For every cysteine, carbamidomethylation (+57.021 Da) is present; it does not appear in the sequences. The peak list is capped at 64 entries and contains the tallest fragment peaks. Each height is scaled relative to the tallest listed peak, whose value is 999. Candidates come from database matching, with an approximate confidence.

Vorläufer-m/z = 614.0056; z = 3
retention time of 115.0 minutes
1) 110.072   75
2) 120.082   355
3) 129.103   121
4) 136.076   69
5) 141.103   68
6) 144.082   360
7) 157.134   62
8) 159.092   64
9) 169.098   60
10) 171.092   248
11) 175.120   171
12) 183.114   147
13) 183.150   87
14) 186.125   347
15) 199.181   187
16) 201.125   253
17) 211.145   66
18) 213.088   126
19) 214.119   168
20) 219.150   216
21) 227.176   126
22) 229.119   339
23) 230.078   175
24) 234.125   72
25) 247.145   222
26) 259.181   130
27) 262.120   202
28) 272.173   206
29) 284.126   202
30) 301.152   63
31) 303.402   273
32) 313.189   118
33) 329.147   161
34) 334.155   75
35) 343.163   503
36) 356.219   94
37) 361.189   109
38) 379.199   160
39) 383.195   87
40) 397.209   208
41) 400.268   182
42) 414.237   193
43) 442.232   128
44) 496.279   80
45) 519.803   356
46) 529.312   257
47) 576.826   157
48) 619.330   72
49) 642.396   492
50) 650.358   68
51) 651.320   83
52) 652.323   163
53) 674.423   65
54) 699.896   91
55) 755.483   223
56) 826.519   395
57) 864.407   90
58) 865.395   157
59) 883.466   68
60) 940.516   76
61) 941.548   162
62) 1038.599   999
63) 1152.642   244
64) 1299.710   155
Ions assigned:
175.120,y1
272.173,y2
400.268,y3
529.312,y4
642.396,y5
755.483,y6
826.519,y7
941.548,y8
1038.599,y9
519.803,y9++
1152.642,y10
576.826,y10++
1299.710,y11
650.358,y11++
699.896,y12++
229.119,b2
343.163,b3
442.232,b4
313.189,y5-NH3++
201.125,a2
414.237,a4
186.125,internal-NV-CO
199.181,internal-II-CO
213.088,internal-PD
214.119,internal-NV
219.150,internal-VF-CO
227.176,internal-II
230.078,internal-DN
234.125,internal-FN-CO
247.145,internal-VF
262.120,internal-FN
284.126,internal-PDA
329.147,internal-DNV
356.219,internal-IIE
361.189,internal-VFN
397.209,internal-PDAI
120.082,Imm-F
Putative IDs: {"LDNVVFNPDAIIEKPR": "99%"}
Chemical formula: C83H134N22O25; Monoisotopic mass: 1838.9890 Da; Mass error: +3.2 ppm; Share of listed intensity explained: 74%; Bond coverage: 14 of 15; Neutral mass: 1838.995 Da; Order taken from the database: L1-D2

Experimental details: The sample was prepared from Drosophila melanogaster. For digestion, trypsin was used. Note that fragmentation was by HCD.